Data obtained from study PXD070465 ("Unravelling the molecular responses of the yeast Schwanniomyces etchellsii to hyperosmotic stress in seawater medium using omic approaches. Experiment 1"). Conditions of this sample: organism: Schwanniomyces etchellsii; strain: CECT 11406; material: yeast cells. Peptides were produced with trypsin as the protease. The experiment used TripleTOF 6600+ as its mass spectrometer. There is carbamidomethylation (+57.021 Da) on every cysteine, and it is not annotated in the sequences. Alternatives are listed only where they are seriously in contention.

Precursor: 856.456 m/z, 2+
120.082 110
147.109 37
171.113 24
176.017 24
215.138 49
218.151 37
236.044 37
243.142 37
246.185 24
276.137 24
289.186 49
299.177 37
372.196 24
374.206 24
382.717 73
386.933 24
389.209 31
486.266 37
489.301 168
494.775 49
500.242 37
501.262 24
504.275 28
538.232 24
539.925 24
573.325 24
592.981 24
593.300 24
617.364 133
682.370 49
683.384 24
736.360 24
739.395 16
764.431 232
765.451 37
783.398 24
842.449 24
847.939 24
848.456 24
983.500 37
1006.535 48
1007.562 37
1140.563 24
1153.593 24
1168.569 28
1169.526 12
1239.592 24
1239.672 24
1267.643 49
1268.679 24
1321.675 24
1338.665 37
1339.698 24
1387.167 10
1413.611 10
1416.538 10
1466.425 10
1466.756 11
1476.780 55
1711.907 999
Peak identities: {"246.185": "y2", "983.500": "b9", "1168.569": "b11", "1267.643": "b12", "1338.665": "b13", "1466.756": "b14", "783.398": "b15++", "1321.675": "b13-NH3", "847.939": "precursor-NH3++", "1711.907": "precursor"}
Possible peptides:
1. GDVVNRDVQNAVAQVK - 90%
Mods: none | Molecular formula: C71H122N24O25 | Theoretical neutral mass: 1710.9013 Da | Bonds covered: 6 of 15 | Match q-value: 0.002 | Residues the ladder does not order: G1-Q9, N10-A11